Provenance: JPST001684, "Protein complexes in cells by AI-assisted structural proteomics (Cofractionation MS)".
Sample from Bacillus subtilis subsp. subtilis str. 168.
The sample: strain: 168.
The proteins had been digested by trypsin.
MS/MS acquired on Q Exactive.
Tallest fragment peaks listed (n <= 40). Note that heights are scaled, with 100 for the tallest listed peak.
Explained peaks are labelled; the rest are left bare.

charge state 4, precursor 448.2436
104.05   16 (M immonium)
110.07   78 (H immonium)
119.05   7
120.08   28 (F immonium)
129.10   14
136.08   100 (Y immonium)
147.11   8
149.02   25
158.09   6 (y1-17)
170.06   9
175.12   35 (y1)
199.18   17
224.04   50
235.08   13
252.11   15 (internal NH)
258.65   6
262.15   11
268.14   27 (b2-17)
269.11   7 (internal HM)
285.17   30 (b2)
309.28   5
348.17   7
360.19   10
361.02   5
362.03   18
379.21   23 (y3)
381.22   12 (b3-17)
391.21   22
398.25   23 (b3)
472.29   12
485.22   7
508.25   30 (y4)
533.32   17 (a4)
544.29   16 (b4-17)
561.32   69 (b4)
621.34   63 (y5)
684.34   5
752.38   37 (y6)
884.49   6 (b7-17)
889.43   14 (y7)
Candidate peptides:
  QRLYILNHMLEGFR [near certain]
PTMs: none
Calculated mass: 1788.9457 Da
Share of listed intensity explained: 72%
Protein match: Oligopeptidase PepF (pepF, O31605)
Position in protein: 507-520
Species: Bacillus subtilis
Neutral mass: 1788.945 Da
Order not shown by the fragments: Q1-R2, I5-N7, G12-F13